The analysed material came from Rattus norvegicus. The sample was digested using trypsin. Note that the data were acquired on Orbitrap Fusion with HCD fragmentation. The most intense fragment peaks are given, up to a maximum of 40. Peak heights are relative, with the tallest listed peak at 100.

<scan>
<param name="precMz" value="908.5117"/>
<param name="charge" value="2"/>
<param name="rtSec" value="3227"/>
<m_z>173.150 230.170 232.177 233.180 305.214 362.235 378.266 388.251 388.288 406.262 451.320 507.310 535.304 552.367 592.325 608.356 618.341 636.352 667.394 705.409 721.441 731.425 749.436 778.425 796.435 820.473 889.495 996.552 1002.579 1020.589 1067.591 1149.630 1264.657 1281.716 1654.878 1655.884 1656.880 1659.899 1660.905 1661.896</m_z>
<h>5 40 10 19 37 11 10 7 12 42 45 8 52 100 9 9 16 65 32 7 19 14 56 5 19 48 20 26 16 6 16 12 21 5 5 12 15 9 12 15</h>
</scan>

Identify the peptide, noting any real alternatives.
(+304.21)-TETLASLEDTK(+304.21), very strong

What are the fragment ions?
305.214 -> tag ion; 378.266 -> a1; 406.262 -> b1; 451.320 -> y1; 507.310 -> a2; 535.304 -> b2; 552.367 -> y2; 608.356 -> a3; 618.341 -> b3-H2O; 636.352 -> b3; 667.394 -> y3; 721.441 -> a4; 731.425 -> b4-H2O; 749.436 -> b4; 778.425 -> y4-H2O; 796.435 -> y4; 820.473 -> b5; 889.495 -> b6-H2O; 996.552 -> y6; 1002.579 -> b7-H2O; 1020.589 -> b7; 1067.591 -> y7; 1149.630 -> b8; 1264.657 -> b9; 1281.716 -> y9

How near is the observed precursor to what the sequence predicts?
Calculation gives m/z 908.5134, hence an error of -1.9 ppm.

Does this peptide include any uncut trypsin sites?
The peptide contains none.

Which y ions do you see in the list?
y1, y2, y3, y4, y6, y7 and y9.

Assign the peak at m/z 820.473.
m/z: 820.473 | Ion: b5 | Description: the first 5 residues (TETLA), charge 1+